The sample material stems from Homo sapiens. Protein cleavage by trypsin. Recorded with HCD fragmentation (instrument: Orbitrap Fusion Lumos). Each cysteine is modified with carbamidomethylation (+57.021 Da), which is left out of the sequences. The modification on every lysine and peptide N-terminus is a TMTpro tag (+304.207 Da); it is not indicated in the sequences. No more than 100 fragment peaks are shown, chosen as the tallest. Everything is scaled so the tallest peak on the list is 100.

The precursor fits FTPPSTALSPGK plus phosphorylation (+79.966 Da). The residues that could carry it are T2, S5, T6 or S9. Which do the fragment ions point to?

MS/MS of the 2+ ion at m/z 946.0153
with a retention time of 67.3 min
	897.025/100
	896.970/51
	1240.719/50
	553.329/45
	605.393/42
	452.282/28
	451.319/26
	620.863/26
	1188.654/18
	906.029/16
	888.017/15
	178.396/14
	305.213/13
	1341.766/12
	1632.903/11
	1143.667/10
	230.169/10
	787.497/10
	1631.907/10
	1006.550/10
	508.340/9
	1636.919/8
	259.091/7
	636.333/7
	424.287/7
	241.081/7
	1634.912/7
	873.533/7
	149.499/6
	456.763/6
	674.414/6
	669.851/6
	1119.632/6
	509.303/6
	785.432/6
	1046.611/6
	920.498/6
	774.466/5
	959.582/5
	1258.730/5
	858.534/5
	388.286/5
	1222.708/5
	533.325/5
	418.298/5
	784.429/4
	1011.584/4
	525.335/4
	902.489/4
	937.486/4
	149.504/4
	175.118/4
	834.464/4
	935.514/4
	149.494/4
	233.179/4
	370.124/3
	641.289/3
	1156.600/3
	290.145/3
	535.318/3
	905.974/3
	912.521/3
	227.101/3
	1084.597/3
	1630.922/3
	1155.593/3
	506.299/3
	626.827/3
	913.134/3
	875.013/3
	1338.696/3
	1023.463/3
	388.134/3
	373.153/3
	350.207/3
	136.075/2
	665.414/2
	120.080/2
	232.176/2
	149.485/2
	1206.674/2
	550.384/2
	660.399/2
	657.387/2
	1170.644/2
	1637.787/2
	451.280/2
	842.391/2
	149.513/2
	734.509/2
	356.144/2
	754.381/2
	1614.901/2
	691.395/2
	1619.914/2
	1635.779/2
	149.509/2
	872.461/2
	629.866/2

Checked against b6 at 935.514, b7 at 1006.550 and b8 at 1119.632: S9 fits, no fit for T6. Modification at S9 explains b5 at 834.464, b7 at 1006.550 and b8 at 1119.632; modification at S5 does not. Take b2 at 553.329, y10(2+) at 669.851 and b7 at 1006.550: this evidence fits S9 and not T2. It is on S9, making the peptide FTPPSTALS(ph)PGK.

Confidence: 0.99
Assigned peaks: 897.025: precursor-H3PO4(2+); 1240.719: y10-H3PO4; 553.329: b2; 605.393: y3; 452.282: b1; 451.319: y1; 620.863: y10-H3PO4(2+); 1188.654: b9-H3PO4; 305.213: cleaved tag; 1341.766: y11-H3PO4; 1143.667: y9-H3PO4; 787.497: y5-H3PO4; 1006.550: b7; 508.340: y2; 424.287: a1; 674.414: y4-H3PO4; 669.851: y10(2+); 1119.632: b8; 1046.611: y8-H3PO4; 959.582: y7-H3PO4; 858.534: y6-H3PO4; 525.335: a2; 834.464: b5; 935.514: b6; 535.318: b2-H2O; 1338.696: y10; 120.080: Imm-F; 754.381: y4-H2O